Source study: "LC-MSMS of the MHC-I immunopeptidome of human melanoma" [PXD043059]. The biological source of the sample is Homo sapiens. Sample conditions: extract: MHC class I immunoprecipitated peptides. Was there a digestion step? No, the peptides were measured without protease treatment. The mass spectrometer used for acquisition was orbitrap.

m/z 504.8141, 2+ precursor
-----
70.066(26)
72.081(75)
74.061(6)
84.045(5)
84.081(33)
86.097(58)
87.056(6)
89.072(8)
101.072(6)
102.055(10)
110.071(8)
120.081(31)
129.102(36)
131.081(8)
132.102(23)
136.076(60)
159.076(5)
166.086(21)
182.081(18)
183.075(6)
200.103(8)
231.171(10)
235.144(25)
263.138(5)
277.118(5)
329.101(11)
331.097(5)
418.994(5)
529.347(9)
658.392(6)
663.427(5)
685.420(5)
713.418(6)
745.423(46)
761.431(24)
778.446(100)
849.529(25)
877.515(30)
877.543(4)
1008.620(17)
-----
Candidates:
#1 KARLPPDVL [highly likely, 90%]
Molecular formula: C46H81N13O12
Protein: DNA-dependent protein kinase catalytic subunit (PRKDC, P78527)
Observed mass: 1007.614 Da
Order not fixed by the main ion series: K1-P6
Matched peaks: 132.10 is y1 +L; 231.17 is y2 +V; 663.43 is b6; 778.45 is b7 +D; 877.52 is b8 +V; 761.43 is b7-NH3; 849.53 is a8; 1008.62 is precursor; 70.07 is immonium P; 72.08 is immonium V; 84.08 is immonium K-NH3; 86.10 is immonium L/I